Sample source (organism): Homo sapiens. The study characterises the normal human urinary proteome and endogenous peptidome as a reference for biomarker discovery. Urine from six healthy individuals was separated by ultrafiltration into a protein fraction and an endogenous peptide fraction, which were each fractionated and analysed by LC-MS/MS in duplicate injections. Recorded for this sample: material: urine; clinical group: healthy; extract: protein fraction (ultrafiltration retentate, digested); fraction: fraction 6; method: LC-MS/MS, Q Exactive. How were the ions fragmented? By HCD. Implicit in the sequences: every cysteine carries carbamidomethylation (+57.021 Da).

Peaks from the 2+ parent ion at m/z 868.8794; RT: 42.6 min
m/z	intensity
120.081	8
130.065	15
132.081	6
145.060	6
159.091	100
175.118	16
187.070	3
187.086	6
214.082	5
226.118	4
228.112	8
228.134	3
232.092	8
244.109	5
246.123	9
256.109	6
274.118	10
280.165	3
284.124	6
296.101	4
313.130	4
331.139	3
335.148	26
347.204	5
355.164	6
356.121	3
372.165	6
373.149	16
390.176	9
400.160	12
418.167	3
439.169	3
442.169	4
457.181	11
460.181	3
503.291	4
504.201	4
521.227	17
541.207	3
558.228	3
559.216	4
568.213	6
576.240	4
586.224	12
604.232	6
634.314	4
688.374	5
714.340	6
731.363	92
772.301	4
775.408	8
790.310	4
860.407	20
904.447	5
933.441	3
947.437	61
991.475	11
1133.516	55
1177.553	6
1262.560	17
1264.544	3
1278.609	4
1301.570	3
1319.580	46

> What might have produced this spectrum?
SGSWGEWSEPLWCR (prob. 0.99)

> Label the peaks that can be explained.
175.118: y1
335.148: y2
521.227: y3
634.314: y4
731.363: y5
860.407: y6
947.437: y7
1133.516: y8
1262.560: y9
1319.580: y10
145.060: b2
232.092: b3
418.167: b4
604.232: b6
790.310: b7
504.201: y3-NH3
714.340: y5-NH3
1301.570: y10-H2O
214.082: b3-H2O
400.160: b4-H2O
457.181: b5-H2O
586.224: b6-H2O
772.301: b7-H2O
390.176: a4
576.240: a6
187.070: internal-GE
244.109: internal-WG
246.123: internal-SW-CO
256.109: internal-SW-H2O
274.118: internal-SW
313.130: internal-GSW-H2O
331.139: internal-GSW
373.149: internal-WGE
460.181: internal-SWGE
159.091: imm(W)

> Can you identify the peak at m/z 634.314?
mz=634.314; ion=y4; description=the last 4 residues (LWCR), charge 1+

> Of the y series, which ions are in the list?
y1, y2, y3, y4, y5, y6, y7, y8, y9 and y10.